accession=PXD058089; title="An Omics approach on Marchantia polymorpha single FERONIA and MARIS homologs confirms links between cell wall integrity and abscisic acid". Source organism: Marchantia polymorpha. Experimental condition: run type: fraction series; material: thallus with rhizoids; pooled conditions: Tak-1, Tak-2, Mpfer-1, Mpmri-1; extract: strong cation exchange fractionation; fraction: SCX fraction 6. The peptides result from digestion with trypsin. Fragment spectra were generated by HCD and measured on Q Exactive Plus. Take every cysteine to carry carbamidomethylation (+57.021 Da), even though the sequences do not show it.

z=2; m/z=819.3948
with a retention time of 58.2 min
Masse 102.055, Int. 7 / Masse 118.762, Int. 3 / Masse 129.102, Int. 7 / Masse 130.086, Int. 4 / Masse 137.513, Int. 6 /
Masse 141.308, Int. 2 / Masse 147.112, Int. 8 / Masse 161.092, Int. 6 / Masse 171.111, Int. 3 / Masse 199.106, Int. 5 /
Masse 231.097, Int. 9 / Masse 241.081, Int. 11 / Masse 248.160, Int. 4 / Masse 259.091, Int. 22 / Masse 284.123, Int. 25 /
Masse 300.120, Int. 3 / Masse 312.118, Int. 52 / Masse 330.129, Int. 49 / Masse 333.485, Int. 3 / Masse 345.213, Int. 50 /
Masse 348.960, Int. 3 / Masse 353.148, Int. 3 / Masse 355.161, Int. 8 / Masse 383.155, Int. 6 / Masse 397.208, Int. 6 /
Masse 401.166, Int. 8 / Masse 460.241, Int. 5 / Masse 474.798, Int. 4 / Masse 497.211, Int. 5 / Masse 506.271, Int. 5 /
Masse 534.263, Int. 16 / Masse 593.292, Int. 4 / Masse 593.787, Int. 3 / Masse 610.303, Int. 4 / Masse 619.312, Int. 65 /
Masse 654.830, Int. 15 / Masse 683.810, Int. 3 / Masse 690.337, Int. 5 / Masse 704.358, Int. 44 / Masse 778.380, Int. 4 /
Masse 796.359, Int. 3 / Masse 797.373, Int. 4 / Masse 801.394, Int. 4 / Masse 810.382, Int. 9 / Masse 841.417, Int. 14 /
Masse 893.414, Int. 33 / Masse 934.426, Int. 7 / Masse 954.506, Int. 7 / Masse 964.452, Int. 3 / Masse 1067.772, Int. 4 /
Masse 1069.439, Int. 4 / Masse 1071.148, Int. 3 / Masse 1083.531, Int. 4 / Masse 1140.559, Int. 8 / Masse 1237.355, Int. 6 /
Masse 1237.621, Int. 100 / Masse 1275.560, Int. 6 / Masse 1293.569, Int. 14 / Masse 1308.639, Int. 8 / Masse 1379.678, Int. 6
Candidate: EEAAPGEIHPFDPTK
Assignment confidence: near certain
Next best: none in contention
Modified residues: none
Molecular formula: C73H108N18O25
Precursor mass error: +1.1 ppm
Cleavages seen: 11 of 14
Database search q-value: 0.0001
Neutral mass: 1636.775 Da
Order not fixed by the main ion series: G6-E7, P10-F11
What each peak is:
ion	m/z
y1	147.11
y2	248.16
y3	345.21
y4	460.24
y6	704.36
y7	841.42
y8	954.51
y10	1140.56
y11	1237.62
y11^2	619.31
y12^2	654.83
y13	1379.68
b2	259.09
b3	330.13
b4	401.17
b8	797.37
b9	934.43
b12	1293.57
y1-18	129.10
y1-17	130.09
y11-18^2	610.30
b2-18	241.08
b3-18	312.12
b4-18	383.16
b12-18	1275.56
a1	102.06
a2	231.10
precursor-18^2	810.38
internal PT-28	171.11
internal PT	199.11
internal PGE	284.12
internal APGE	355.16
internal PGEI	397.21
internal HPFD	497.21
internal PGEIH	534.26